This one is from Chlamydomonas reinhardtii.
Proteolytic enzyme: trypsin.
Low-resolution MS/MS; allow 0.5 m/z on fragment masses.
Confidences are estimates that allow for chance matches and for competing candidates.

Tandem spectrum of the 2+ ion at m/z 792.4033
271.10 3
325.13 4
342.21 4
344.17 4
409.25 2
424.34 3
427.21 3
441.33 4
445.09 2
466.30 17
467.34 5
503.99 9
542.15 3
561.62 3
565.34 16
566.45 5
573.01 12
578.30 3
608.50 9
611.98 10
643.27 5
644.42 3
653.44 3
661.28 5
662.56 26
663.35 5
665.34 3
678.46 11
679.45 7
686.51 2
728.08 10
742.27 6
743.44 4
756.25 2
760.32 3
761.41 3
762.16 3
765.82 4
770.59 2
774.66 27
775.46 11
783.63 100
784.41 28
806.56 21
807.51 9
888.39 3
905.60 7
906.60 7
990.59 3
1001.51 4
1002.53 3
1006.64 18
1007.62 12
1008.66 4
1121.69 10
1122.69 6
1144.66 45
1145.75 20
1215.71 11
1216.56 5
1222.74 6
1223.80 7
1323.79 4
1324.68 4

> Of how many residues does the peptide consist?
The peptide has 13 residues.

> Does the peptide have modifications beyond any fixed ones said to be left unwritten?
No modification to report.

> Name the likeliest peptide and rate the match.
EMTTDTVQIVYKR, 99%

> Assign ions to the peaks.
| m/z | ion |
|---|---|
| 344.17 | b3-H2O |
| 466.30 | y3 |
| 467.34 | y3 isotope |
| 503.99 | y8++ |
| 565.34 | y4 |
| 566.45 | y4 isotope |
| 578.30 | b5 |
| 611.98 | y10++ |
| 661.28 | b6-H2O |
| 662.56 | y11++ |
| 678.46 | y5 |
| 728.08 | y12++ |
| 760.32 | b7-H2O |
| 783.63 | p-H2O++ |
| 806.56 | y6 |
| 807.51 | y6 isotope |
| 888.39 | b8-H2O |
| 905.60 | y7 |
| 1001.51 | b9-H2O |
| 1006.64 | y8 |
| 1007.62 | y8 isotope |
| 1121.69 | y9 |
| 1122.69 | y9 isotope |
| 1222.74 | y10 |
| 1323.79 | y11 |